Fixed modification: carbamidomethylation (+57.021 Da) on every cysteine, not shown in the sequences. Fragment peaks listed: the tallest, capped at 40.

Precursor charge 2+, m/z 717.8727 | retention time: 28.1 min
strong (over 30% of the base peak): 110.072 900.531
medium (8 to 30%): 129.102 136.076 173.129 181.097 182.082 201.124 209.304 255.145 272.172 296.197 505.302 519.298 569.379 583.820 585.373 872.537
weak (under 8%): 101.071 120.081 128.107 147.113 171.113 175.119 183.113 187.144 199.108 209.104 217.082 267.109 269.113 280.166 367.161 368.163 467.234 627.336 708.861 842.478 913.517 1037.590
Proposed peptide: VTIVRPYAHESY
Est. probability: 0.99
Modified residues: none; Chemical formula: C66H99N17O19; Calculated monoisotopic mass: 1433.7303 Da; Backbone bonds with an ion: 6 of 11; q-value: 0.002; Precursor neutral mass: 1433.731 Da; Peptide ends: one end was not made by the enzyme
Peak annotations: imm(H) = 110.072 | imm(Y) = 136.076 | a2+ = 173.129 | y1+ = 182.082 | b2-H2O+ = 183.113 | b2+ = 201.124 | internal-AH = 209.104 | internal-ES = 217.082 | internal-HE = 267.109 | y2+ = 269.113 | b3-H2O+ = 296.197 | b9++ = 519.298 | b5+ = 569.379 | b10++ = 583.820 | b11++ = 627.336 | precursor-H2O++ = 708.861 | a8+ = 872.537 | b8+ = 900.531 | b9+ = 1037.590

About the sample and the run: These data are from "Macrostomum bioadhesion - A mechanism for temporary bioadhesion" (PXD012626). In terms of species, the sample is from Macrostomum lignano. Sample conditions: strain: DV1. Peptides were produced with trypsin as the protease. Acquisition details: instrument Q Exactive, fragmentation HCD.